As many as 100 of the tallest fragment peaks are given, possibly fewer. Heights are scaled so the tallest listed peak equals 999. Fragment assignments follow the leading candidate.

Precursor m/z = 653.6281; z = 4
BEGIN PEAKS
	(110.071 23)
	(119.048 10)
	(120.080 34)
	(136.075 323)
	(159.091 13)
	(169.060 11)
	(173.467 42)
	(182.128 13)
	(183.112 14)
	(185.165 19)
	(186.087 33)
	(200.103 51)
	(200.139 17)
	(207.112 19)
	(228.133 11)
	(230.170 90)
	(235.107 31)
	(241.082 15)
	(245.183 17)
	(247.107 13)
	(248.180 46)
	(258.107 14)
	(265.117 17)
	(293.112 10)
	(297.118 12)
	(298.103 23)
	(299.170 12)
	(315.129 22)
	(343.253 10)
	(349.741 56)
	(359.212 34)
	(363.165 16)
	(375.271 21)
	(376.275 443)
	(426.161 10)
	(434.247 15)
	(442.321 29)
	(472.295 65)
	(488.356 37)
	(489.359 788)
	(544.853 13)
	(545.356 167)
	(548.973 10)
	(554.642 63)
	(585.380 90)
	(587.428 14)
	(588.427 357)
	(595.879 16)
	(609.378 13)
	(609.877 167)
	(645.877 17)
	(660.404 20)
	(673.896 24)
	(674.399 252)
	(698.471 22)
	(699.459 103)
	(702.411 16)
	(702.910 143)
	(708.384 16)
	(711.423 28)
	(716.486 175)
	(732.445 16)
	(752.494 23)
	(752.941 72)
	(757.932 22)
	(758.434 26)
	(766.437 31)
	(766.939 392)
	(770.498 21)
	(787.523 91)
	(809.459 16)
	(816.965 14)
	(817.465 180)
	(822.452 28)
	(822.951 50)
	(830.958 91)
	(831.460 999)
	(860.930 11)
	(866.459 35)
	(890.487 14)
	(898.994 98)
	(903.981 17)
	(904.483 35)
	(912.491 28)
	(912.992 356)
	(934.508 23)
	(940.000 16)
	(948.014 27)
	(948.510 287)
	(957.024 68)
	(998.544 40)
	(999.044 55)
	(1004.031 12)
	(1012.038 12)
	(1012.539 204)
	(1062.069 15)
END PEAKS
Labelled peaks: F immonium (120.08); Y immonium (136.08); int GQ (186.09); int AQ (200.10); int QV-CO (200.14); int YA-CO (207.11); int QV (228.13); cleaved tag (230.17); int YA (235.11); y2++ (245.18); int QE (258.11); int EY-CO (265.12); int EY (293.11); int EGQ-H2O (297.12); int AQV (299.17); int EGQ (315.13); b1+ (359.21); int YAQ (363.17); y1+ (376.28); b2+ (472.30); y2+ (489.36); b5++ (545.36); b3+ (585.38); y3+ (588.43); b6++ (609.88); b7++ (674.40); y4-H2O+ (698.47); y4-NH3+ (699.46); b8++ (702.91); y4+ (716.49); b4+ (732.45); b9-H2O++ (757.93); b9-H2O++ isotope (758.43); b9++ (766.94); y5-NH3+ (770.50); y5+ (787.52); b10-H2O++ (822.45); b10-NH3++ (822.95); b10++ (831.46); b11-H2O++ (903.98); b11-NH3++ (904.48); b11++ (912.99); b12-NH3++ (940.00); b12++ (948.51); b13-NH3++ (1004.03); b13++ (1012.54); b14++ (1062.07)
Proposed sequence: (+229.16)-ELIFK(+229.16)EEGQEYAQVIK(+229.16) - 99%
Modified residues: a TMT 6/10/11-plex tag on the N-terminus, a TMT 6/10/11-plex tag on K5 and a TMT 6/10/11-plex tag on K16
Theoretical neutral mass: 2610.4877 Da
Backbone bonds with an ion: 15 of 15
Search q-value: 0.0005
Organism: Chaetomium thermophilum
Measured neutral mass: 2610.483 Da
Order not shown by the fragments: none

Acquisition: Taxonomy: Thermochaetoides thermophila. Sample details: strain: CGMCC 3.17990; material: mycelium; medium: CCM medium; time: 3 days growth; temperature: 30, 50 and 55 °C mixed in one TMT set; fraction: 18. Peptides were generated by digestion with trypsin. Spectra were acquired by HCD fragmentation; the instrument was Q Exactive Plus.